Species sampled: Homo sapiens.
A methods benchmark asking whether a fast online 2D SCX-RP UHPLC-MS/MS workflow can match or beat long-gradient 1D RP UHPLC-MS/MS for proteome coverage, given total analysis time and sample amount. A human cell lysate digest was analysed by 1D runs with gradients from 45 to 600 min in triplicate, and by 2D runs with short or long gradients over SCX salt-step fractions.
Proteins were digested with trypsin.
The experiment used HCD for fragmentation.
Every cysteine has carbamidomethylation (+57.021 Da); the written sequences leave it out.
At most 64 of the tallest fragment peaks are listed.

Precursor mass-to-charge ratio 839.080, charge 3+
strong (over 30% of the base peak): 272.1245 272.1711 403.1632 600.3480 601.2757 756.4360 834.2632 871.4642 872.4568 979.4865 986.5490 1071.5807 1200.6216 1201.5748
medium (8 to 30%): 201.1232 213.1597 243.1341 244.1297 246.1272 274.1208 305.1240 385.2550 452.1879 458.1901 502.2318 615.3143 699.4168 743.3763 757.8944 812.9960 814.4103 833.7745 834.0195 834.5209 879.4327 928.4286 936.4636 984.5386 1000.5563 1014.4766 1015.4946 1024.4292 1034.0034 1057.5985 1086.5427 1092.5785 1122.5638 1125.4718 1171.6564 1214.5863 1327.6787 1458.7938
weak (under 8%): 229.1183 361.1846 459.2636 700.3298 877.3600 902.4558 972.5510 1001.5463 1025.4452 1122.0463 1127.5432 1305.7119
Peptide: CLEVLQASDNAIESLDGVTNLPR isolated at M+1
Probability: 55%
Close rivals: CLEVLQASDN[Deamidated]AIESLDGVTNLPR [35%]
The 1 Da shift has two readings: isotope or deamidation.
Source protein: Geranylgeranyl transferase type-2 subunit alpha (RABGGTA, Q92696)
Annotation for the first candidate: int. SL (201.1232), int. VL (213.1597), int. EV (229.1183), int. LE (243.1341), a2 (246.1272), int. DGV (272.1245), y2 (272.1711), b2 (274.1208), y3 (385.2550), b3 (403.1632), b4 (502.2318), y5 (600.3480), b5 (615.3143), y6 (699.4168), b6 (743.3763), y7 (756.4360), b7 (814.4103), y8 (871.4642), y9 (984.5386), y10 (1071.5807), y11 (1200.6216)